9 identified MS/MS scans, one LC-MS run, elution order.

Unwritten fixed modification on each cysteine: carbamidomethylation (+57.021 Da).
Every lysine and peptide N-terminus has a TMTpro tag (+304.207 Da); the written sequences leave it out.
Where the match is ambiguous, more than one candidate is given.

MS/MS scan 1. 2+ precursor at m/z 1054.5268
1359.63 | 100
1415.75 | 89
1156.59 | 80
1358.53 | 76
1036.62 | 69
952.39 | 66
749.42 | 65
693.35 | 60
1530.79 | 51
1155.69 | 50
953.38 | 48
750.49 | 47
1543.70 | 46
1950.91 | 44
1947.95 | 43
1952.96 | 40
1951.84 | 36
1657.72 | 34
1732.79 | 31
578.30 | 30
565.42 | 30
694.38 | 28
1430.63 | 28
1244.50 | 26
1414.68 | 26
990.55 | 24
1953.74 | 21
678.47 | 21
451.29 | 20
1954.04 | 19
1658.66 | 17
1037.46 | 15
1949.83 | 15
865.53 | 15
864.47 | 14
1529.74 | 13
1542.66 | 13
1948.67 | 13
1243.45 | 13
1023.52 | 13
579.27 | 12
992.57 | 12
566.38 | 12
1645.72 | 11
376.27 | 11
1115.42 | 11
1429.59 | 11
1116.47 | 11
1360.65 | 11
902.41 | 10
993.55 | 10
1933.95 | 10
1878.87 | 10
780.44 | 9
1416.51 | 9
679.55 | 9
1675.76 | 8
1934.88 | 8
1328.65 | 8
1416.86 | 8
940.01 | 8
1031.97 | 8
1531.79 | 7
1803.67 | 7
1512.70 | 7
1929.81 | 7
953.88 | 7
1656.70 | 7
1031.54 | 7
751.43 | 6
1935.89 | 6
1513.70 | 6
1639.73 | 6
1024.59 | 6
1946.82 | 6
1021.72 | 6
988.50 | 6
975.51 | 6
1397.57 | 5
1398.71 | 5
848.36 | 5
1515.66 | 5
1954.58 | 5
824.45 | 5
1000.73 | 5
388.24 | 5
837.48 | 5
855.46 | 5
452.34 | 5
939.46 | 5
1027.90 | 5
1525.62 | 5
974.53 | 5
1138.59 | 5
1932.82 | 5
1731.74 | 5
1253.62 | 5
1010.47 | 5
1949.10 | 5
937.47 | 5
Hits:
* ASDDSGDYQDALNK as its M+1 isotope | 0.99
Fragment matches:
mz,ion
1358.53,b10
952.39,b7
749.42,y4
693.35,b4
1155.69,y7
953.38,b7 13C
578.30,b3
565.42,y2
694.38,b4 13C
1414.68,y10
678.47,y3
451.29,y1
864.47,y5
1529.74,y11
1542.66,b12
1243.45,b9
579.27,b3 13C
992.57,y6
566.38,y2 13C
376.27,b1
1115.42,b8
1429.59,b11
780.44,b5
679.55,y3 13C
1512.70,y11-NH3
1656.70,b13
1513.70,y11-NH3 13C
1639.73,b13-NH3
975.51,y6-NH3
837.48,b6
452.34,y1 13C
1525.62,b12-NH3
974.53,y6-H2O
1138.59,y7-NH3
1731.74,y13
1253.62,y8-NH3

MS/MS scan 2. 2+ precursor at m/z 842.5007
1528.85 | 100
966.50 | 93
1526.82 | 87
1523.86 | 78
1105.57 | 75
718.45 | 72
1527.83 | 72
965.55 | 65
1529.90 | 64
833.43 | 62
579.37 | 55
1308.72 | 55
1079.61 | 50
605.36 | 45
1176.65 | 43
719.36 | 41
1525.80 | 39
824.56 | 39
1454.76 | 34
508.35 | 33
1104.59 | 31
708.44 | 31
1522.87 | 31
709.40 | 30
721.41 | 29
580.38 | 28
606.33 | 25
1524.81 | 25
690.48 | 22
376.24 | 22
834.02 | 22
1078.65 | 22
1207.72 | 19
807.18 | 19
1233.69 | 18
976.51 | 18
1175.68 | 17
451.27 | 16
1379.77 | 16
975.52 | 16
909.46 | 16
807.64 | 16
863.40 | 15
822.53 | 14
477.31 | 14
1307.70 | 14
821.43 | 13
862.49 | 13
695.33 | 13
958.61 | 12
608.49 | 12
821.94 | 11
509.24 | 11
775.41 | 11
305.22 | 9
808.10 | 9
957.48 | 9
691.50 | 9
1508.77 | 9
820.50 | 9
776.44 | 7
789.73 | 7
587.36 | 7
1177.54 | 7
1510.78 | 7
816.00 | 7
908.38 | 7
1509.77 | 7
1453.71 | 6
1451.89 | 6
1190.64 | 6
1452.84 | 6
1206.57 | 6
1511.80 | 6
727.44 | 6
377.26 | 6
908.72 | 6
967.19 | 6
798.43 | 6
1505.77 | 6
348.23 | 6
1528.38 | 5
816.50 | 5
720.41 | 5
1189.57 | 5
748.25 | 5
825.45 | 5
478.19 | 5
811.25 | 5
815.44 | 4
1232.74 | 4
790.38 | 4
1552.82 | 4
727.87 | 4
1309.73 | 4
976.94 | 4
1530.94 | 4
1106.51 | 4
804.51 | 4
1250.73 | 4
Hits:
* ATQIGSLEAGK as its M+1 isotope | 0.99
Fragment matches:
mz,ion
718.45,b4
965.55,y7
833.43,p-H2O++
579.37,y3
605.36,b3
719.36,b4 13C
508.35,y2
1104.59,b8
708.44,y4
580.38,y3 13C
690.48,a4
376.24,b1
1078.65,y8
1175.68,b9
451.27,y1
975.52,b7
477.31,b2
1307.70,y10
821.43,y5
862.49,b6
958.61,b7-NH3
509.24,y2 13C
775.41,b5
957.48,b7-H2O
587.36,b3-H2O
1206.57,y9
377.26,b1 13C
348.23,a1
478.19,b2 13C
1232.74,b10
804.51,y5-NH3

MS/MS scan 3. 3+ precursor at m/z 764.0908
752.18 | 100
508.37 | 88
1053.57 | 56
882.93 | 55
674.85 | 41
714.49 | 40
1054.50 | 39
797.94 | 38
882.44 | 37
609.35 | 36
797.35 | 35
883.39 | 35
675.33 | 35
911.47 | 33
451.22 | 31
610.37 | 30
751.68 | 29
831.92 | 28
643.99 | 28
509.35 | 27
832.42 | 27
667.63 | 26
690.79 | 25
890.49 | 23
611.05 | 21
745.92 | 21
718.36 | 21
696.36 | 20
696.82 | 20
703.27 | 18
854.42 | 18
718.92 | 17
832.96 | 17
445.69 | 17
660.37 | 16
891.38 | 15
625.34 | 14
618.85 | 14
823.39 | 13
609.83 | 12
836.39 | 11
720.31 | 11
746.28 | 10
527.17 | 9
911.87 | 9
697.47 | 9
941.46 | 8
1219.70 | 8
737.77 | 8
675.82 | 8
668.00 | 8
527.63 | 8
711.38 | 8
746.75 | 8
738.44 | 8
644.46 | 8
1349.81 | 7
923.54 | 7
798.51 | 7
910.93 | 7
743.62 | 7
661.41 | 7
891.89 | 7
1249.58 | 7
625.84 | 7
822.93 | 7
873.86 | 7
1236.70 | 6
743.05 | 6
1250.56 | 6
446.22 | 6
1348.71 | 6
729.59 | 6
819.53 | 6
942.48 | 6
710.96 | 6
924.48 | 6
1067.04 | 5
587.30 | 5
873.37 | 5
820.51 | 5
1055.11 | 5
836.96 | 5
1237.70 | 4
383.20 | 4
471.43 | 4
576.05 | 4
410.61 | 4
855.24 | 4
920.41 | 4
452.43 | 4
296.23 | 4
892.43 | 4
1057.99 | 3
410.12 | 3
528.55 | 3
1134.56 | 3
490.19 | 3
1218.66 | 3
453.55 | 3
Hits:
* AGDTVAAYPVVSGTSTGK as its M+1 isotope | 0.99
Fragment matches:
mz,ion
508.37,y2
1053.57,b8
674.85,b11++
1054.50,b8 13C
882.44,b16-H2O++
609.35,y3
797.35,y5 or b14++
451.22,y1
831.92,b15-H2O++
509.35,y2 13C
890.49,b7
718.36,b12++
696.36,y4
854.42,y6
891.38,b7 13C
625.34,b10++
618.85,y10++
609.83,y10-H2O++
836.39,y6-H2O
941.46,y7
1219.70,y10-NH3
923.54,y7-H2O
1236.70,y10
1348.71,b11
819.53,b6
942.48,y7 13C
1237.70,y10 13C
855.24,y6 13C
1218.66,y10-H2O

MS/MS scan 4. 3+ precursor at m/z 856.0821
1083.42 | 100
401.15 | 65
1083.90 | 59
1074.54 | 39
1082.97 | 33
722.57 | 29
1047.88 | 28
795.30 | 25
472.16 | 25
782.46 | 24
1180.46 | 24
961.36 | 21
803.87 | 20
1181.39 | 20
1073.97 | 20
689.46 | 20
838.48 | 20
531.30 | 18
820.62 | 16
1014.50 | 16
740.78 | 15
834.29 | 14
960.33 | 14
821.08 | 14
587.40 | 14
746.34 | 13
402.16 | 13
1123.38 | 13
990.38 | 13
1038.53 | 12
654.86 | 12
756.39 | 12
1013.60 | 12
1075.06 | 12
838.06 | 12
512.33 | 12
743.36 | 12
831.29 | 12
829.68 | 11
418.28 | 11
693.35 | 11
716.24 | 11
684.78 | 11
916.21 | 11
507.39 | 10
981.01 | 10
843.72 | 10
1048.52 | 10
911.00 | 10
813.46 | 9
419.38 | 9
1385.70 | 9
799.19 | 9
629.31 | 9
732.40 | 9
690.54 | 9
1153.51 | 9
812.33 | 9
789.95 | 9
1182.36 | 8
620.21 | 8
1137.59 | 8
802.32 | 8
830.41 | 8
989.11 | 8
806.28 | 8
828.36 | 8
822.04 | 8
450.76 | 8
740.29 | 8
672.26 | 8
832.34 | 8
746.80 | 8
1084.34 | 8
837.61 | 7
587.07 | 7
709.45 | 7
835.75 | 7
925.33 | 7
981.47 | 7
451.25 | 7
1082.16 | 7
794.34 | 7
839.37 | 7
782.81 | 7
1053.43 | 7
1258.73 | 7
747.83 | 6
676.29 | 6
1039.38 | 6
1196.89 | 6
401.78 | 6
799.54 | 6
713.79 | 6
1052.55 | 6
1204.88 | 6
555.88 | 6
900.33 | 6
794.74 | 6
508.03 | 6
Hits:
* LLGTGPGLDEQGYEDEDAPER as its M+1 isotope | 0.99
Fragment matches:
mz,ion
1083.42,b18++
401.15,y3
1074.54,y20++
472.16,y4
1180.46,y10
803.87,b13++
1181.39,y10 13C
689.46,b4
531.30,b2
960.33,y8
746.34,b5
1123.38,y9
654.86,y11++
1013.60,b8
831.29,y7
418.28,b1
693.35,b11++
716.24,y6
1385.70,b11
629.31,b10++
690.54,b4 13C
832.34,y7 13C
925.33,b15++
794.34,b13-H2O++

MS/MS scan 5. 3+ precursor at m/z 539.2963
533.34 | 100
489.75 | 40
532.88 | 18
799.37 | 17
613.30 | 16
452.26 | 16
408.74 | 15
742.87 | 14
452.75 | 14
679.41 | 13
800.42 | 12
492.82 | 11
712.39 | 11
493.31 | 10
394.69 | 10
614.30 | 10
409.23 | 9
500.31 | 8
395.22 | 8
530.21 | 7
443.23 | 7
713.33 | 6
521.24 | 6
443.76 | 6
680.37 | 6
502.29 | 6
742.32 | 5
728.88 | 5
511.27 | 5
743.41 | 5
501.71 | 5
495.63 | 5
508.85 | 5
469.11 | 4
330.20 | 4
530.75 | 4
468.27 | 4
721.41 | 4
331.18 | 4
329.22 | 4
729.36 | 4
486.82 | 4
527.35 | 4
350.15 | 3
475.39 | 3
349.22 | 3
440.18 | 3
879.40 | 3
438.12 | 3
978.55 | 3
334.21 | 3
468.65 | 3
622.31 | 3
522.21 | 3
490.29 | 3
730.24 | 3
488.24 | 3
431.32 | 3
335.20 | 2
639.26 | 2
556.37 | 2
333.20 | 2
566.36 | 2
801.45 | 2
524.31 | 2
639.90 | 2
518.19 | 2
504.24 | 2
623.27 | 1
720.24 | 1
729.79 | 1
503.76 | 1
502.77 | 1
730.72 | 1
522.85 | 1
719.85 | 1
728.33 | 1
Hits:
* GLFGHSVGAFYR as its M+1 isotope | 0.99
Fragment matches:
mz,ion
533.34,p-H2O+++
799.37,y7
613.30,y5
452.26,b6++
408.74,b5++
679.41,b4
492.82,b7-H2O++
712.39,y6
713.33,y6 13C
680.37,b4 13C
475.39,b2
334.21,a1
622.31,b3
556.37,y4

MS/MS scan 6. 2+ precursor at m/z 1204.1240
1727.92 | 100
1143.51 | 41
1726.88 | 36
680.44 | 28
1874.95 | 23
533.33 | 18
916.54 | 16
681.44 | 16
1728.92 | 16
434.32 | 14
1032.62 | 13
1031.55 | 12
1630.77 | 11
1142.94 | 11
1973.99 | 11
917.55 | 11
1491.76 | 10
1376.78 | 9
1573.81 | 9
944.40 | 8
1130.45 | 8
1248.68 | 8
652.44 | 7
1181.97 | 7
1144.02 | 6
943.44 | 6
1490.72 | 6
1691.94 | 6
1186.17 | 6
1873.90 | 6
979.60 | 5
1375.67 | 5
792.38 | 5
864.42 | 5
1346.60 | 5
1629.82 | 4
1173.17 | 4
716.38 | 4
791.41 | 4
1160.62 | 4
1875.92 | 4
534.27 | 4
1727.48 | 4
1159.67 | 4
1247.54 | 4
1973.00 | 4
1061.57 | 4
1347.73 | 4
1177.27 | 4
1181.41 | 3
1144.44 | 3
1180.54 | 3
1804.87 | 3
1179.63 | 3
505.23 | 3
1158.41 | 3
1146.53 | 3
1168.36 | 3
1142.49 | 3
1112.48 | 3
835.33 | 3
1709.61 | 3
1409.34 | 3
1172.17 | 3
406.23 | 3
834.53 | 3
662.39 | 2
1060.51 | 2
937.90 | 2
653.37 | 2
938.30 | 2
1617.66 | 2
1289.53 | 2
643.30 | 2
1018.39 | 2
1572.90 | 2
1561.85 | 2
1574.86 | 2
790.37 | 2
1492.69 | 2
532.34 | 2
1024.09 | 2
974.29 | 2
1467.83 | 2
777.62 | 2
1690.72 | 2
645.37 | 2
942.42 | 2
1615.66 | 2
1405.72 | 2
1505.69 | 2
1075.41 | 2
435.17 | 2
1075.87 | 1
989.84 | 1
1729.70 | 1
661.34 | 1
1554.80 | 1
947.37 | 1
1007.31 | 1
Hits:
* EVFPGPEVTDDAEISELVR as its M+1 isotope | 0.99
Fragment matches:
mz,ion
1726.88,y16
680.44,b3
533.33,b2
916.54,y8
681.44,b3 13C
434.32,b1
1032.62,a7
1031.55,y9
917.55,y8 13C
652.44,a3
1490.72,b11
1873.90,y17
1375.67,b10
1629.82,y15
716.38,y6
534.27,b2 13C
1159.67,b8
1247.54,y11
1973.00,y18
1146.53,y10
406.23,a1
834.53,b5
662.39,b3-H2O
1060.51,b7
435.17,b1 13C
1554.80,y14-H2O

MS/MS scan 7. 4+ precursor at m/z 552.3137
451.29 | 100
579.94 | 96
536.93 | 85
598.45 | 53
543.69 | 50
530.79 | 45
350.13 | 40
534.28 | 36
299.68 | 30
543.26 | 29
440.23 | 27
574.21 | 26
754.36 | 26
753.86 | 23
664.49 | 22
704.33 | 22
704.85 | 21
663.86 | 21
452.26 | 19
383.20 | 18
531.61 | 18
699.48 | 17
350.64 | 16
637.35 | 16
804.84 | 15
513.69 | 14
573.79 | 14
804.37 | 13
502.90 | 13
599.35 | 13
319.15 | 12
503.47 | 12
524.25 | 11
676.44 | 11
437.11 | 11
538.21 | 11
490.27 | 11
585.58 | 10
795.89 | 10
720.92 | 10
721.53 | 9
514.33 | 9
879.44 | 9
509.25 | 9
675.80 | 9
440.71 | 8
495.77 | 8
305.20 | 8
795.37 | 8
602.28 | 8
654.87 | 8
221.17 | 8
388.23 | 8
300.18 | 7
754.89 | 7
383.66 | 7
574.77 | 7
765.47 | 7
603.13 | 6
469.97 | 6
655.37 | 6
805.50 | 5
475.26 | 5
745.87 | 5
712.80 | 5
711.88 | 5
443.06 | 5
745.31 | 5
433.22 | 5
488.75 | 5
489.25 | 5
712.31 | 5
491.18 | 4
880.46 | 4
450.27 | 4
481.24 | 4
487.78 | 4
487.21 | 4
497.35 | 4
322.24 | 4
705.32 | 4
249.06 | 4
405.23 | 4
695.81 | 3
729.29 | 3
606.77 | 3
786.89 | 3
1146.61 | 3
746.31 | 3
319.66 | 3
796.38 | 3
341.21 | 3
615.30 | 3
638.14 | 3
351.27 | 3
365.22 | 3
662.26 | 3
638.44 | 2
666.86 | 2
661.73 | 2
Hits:
* QGFQNPVAGFGVTFK as its M+1 isotope | 0.99
Fragment matches:
mz,ion
451.29,y1
598.45,y2
530.79,y7++
350.13,y3++
299.68,y2++
574.21,b8++
754.36,b12++
704.33,b11++
663.86,y10++
452.26,y1 13C
699.48,y3
637.35,b3
804.84,b13++
599.35,y2 13C
538.21,b7++
490.27,b2
720.92,y11++
879.44,b5
675.80,b10++
765.47,b4
433.22,b1
491.18,b2 13C
880.46,b5 13C
405.23,a1
1146.61,b8

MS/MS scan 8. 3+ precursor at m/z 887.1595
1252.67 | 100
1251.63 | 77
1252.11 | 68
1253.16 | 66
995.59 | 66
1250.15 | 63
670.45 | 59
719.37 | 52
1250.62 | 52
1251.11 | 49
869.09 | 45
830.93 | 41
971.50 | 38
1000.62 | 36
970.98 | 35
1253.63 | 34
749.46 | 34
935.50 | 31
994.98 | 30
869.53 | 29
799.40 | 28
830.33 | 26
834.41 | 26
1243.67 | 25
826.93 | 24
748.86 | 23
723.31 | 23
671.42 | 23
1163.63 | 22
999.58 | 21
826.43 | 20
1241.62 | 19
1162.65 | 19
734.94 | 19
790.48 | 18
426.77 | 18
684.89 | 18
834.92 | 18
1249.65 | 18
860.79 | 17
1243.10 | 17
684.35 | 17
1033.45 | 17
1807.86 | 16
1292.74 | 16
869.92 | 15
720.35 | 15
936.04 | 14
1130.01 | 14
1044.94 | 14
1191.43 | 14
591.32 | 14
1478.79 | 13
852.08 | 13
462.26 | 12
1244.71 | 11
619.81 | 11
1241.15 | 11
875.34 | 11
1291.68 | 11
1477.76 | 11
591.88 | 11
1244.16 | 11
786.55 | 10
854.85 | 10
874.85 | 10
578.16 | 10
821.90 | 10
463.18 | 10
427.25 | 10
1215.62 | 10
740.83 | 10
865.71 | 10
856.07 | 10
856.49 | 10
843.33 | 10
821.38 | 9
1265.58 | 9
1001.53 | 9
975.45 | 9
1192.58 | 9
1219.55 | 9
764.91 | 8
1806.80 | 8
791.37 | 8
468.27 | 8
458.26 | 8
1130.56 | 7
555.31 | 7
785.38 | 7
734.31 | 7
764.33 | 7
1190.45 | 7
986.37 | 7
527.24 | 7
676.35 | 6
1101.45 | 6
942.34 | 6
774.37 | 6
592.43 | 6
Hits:
* KDNSQGEEYLTDVLGILR as its M+1 isotope | 0.99
Fragment matches:
mz,ion
670.45,y6
830.93,b9++
994.98,b12++
869.53,y8-NH3
748.86,b8++
671.42,y6 13C
1163.63,b5-H2O
999.58,y9
1162.65,y10
426.77,b2++
1243.10,b17++
684.35,b7++
1130.01,b15++
1044.94,b13++
591.32,b5++
1478.79,b8-H2O
619.81,b6++
1291.68,y11
1477.76,y13
821.38,b9-H2O++
1806.80,y16
458.26,y4
785.38,y7
527.24,b4++
1101.45,b14++

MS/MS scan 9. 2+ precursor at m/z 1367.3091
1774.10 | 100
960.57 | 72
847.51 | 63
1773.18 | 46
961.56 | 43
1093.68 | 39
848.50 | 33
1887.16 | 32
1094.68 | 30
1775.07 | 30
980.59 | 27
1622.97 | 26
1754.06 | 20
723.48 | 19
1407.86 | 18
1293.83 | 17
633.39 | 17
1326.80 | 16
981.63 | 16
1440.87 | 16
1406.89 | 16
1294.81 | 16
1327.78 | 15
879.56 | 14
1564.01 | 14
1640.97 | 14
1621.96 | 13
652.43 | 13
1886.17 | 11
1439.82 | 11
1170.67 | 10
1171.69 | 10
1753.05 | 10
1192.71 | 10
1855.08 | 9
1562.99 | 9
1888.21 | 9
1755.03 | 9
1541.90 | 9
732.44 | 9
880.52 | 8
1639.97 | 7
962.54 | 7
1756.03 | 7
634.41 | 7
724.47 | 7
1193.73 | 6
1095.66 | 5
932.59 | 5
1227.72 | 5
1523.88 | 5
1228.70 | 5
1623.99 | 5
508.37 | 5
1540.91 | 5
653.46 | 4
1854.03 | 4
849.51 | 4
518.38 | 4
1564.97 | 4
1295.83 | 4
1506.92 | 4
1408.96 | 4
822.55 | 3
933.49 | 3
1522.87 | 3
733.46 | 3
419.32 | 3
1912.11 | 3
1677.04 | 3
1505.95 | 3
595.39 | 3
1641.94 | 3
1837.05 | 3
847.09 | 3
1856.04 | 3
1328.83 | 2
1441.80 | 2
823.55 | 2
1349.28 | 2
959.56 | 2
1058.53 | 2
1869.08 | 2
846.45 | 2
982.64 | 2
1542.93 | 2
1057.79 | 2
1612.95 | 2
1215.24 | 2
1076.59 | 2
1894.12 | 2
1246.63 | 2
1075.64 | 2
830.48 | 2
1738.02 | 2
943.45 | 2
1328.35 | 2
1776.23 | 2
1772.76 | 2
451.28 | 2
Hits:
* NVDVDIPLGVLTVITGVAGSGK as its M+1 isotope | 0.99
Fragment matches:
mz,ion
960.57,b6
847.51,b5
1773.18,y16
961.56,b6 13C
1093.68,y9
848.50,b5 13C
1094.68,y9 13C
980.59,y8
1622.97,b13-NH3
723.48,y5
1293.83,y11
633.39,b3
1326.80,b10
981.63,y8 13C
1406.89,y12
1294.81,y11 13C
1327.78,b10 13C
879.56,y7
1621.96,b13-H2O
652.43,y4
1886.17,y17
1439.82,b11
1170.67,b8
1753.05,b14
1192.71,y10
1562.99,y14
732.44,b4
880.52,y7 13C
1639.97,b13
724.47,y5 13C
1193.73,y10 13C
932.59,a6
1227.72,b9
1523.88,b12-NH3
1623.99,b13-NH3 13C
508.37,y2
1540.91,b12
653.46,y4 13C
1854.03,b15
518.38,b2
822.55,y6
1522.87,b12-H2O
733.46,b4 13C
419.32,b1
1505.95,y13
595.39,y3
1837.05,b15-NH3
823.55,y6 13C
1869.08,y17-NH3
1894.12,b16-NH3
1075.64,y9-H2O
830.48,b5-NH3
451.28,y1

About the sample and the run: The sample derives from Streptomyces formicae. Conditions of this sample: material: whole-cell biomass; medium: SFM agar; time: 5 days growth. Digestion enzyme: trypsin. Data were collected with CID fragmentation on Orbitrap Eclipse. The fragment scans are low resolution (about ±0.5 m/z).